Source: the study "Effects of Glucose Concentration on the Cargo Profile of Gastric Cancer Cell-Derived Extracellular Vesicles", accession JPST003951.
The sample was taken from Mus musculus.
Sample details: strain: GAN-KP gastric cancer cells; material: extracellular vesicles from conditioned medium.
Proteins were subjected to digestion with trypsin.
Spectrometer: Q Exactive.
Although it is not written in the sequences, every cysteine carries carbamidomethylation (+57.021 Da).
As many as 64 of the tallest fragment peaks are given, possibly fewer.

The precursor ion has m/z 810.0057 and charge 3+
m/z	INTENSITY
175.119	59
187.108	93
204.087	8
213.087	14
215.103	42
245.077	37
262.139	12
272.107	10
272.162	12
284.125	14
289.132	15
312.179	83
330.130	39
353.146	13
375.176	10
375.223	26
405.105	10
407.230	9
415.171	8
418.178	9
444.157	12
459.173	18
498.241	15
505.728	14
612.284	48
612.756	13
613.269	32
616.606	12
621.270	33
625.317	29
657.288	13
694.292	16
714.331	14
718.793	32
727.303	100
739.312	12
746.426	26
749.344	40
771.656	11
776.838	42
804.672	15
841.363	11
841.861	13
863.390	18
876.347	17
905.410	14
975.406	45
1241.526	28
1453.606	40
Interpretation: DVDECKEVPDACFNHNGEHR
Certainty: firm
Mass error: -0.6 ppm | Explained intensity: 78% | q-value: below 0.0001 | Source protein: Thrombospondin-1 (Thbs1, P35441) | Precursor neutral mass: 2426.995 Da
Matched peaks: 175.119 y1 | 312.179 y2 | 498.241 y4 | 612.284 y5 | 749.344 y6 | 375.176 y6²⁺ | 863.390 y7 | 505.728 y8²⁺ | 1241.526 y10 | 621.270 y10²⁺ | 1453.606 y12 | 727.303 y12²⁺ | 776.838 y13²⁺ | 841.363 y14²⁺ | 905.410 y15²⁺ | 215.103 b2 | 330.130 b3 | 459.173 b4 | 876.347 b7 | 975.406 b8 | 612.756 y10-NH3²⁺ | 718.793 y12-NH3²⁺ | 187.108 a2 | 213.087 PD internal | 245.077 DE internal | 284.125 PDA internal | 289.132 CK internal | 405.105 DEC internal | 418.178 ECK internal | 444.157 PDAC internal | 841.861 y14²⁺+i